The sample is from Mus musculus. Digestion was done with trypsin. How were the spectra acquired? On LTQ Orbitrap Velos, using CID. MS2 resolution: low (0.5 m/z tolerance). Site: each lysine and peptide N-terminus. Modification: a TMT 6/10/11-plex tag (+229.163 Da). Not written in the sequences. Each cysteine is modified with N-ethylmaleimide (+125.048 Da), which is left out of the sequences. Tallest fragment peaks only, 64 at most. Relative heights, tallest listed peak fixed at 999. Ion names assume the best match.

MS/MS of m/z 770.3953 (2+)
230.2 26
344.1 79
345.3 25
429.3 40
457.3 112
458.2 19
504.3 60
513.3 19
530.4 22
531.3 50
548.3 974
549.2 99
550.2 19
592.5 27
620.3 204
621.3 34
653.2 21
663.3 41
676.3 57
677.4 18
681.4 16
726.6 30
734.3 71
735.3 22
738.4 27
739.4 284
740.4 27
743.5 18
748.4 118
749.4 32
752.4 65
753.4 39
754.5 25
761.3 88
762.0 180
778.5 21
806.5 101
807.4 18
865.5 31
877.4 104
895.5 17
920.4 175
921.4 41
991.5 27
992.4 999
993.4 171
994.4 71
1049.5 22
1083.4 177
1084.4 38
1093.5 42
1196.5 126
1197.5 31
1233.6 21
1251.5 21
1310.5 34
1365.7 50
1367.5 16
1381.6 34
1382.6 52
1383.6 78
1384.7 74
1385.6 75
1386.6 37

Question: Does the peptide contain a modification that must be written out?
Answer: No modifications to list.

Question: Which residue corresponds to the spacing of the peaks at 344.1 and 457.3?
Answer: The residue matching the gap of 113.2 is leucine or isoleucine (L/I), residue mass 113.1.

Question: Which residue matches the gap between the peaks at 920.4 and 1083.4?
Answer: Delta = 163.0; match: tyrosine (Y) (residue mass 163.1).

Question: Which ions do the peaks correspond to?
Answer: 548.3 is y5; 663.3 is y6 +D; 734.3 is y7 +A; 920.4 is y8 +W; 1083.4 is y9 +Y; 1196.5 is y10 +L; 344.1 is b1 +N; 457.3 is b2 +L; 620.3 is b3 +Y; 806.5 is b4 +W; 877.4 is b5 +A; 992.4 is b6 +D; 1093.5 is b7 +T; 1251.5 is b9 +GT; 1365.7 is b10 +N; 530.4 is y5-H2O; 1233.6 is b9-H2O; 592.5 is a3; 778.5 is a4; 761.3 is parent-H2O²⁺; 458.2 is b2+i; 549.2 is y5+i; 621.3 is b3+i; 735.3 is y7+i; 807.4 is b4+i; 921.4 is y8+i; 993.4 is b6+i; 1084.4 is y9+i; 1197.5 is y10+i

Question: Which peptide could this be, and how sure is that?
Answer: NLYWADTGTNR
P(correct): 99%
Not ruled out: none

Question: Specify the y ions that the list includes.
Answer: y5, y6, y7, y8, y9 and y10.

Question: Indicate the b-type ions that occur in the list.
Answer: b1, b2, b3, b4, b5, b6, b7, b9 and b10.

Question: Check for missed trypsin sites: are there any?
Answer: No, none.